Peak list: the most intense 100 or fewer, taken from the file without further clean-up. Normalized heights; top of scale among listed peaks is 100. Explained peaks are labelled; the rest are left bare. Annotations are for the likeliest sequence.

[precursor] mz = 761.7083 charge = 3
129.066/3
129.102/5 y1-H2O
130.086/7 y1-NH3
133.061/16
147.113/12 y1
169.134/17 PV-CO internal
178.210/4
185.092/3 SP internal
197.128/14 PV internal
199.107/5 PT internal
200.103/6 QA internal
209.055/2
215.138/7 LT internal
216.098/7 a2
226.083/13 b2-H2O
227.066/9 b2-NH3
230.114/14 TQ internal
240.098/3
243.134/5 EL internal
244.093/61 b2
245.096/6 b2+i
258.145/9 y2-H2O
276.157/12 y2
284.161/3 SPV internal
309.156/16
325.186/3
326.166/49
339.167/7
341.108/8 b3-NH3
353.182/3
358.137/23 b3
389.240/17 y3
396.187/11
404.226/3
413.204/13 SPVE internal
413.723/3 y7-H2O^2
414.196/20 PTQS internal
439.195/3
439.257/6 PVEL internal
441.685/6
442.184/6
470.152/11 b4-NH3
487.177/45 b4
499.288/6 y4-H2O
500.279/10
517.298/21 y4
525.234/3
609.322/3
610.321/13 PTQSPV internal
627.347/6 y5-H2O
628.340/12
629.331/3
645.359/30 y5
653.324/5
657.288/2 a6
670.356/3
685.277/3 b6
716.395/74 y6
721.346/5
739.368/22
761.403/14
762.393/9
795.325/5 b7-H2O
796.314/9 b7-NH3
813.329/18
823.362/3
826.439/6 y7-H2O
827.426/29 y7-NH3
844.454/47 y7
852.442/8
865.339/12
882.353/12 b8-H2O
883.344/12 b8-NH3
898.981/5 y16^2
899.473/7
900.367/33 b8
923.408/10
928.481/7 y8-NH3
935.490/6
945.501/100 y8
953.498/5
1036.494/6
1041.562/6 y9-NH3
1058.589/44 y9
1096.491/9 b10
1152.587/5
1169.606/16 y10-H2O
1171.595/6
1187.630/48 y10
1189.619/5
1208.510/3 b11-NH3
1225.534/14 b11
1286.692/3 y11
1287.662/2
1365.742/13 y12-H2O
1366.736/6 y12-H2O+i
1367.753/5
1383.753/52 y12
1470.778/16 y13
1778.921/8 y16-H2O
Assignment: DQNEPTQSPVELTQAQQLEK (confidence 99%)
Modifications: none; Error: +0.2 ppm; Bond coverage: 17 of 19; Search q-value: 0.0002; Species: Trichoplusia ni; Order not fixed by the main ion series: D1-Q2, P5-T6

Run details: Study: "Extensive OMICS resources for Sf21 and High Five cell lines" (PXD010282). Organisms in this study: Spodoptera frugiperda and Trichoplusia ni. Experimental condition: strain: High Five; material: cells; extract: tryptic peptides, high pH reversed-phase prefractionated; method: MaxQuant Andromeda peak list, HCD FTMS. Proteolysis: trypsin. The peak lists were processed by MaxQuant, which moves fragments of known charge to their 1+ m/z.